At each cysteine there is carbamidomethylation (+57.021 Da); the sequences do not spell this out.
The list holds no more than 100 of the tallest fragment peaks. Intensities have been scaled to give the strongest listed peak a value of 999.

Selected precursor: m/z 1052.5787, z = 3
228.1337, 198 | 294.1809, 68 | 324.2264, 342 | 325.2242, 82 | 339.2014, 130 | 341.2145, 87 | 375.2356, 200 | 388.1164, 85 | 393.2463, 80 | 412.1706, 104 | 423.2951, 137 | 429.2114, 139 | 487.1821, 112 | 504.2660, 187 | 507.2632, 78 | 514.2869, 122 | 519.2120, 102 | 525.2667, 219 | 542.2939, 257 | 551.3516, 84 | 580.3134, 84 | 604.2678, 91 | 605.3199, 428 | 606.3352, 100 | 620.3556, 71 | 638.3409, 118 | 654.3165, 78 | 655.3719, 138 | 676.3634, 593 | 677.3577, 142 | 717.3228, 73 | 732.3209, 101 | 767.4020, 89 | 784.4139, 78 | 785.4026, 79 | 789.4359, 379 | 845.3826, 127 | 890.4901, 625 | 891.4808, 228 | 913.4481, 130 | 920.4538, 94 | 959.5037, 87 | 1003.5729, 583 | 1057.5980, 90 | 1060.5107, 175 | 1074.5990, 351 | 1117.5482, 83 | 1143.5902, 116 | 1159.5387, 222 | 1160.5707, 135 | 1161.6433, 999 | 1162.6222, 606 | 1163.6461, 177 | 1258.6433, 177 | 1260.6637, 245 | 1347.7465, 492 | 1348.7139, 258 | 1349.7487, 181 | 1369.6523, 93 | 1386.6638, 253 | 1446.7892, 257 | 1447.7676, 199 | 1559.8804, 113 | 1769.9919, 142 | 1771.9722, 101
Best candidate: GGISNILEEM(+15.99)VVQPLLVSVSALTLATETVR
Assignment confidence: confident
Chemical formula: C138H239N35O46S
Share of listed intensity explained: 60%
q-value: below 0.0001
Organism: Mus musculus
Peak labels:
b3 228.1337
internal-PLL 324.2264
internal-QPL 339.2014
internal-NIL 341.2145
y3 375.2356
internal-PLLV 423.2951
b5 429.2114
internal-LEEM(+15.99) 519.2120
b6-NH3 525.2667
b6 542.2939
y5 605.3199
b7-NH3 638.3409
b7 655.3719
y6 676.3634
b8-NH3 767.4020
b8 784.4139
y7 789.4359
y8 890.4901
b9 913.4481
y9 1003.5729
y10-NH3 1057.5980
b10 1060.5107
y10 1074.5990
y11 1161.6433
b12 1258.6433
y13 1347.7465
b13-NH3 1369.6523
y14 1446.7892
y15 1559.8804

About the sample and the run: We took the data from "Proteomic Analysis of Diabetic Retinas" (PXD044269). The sample analysed here came from Mus musculus. Experimental condition: strain: C57BL/6J; material: retina; extract: global proteome (no glycan enrichment). Digestion protease: trypsin. MS/MS acquired on LTQ Orbitrap Velos.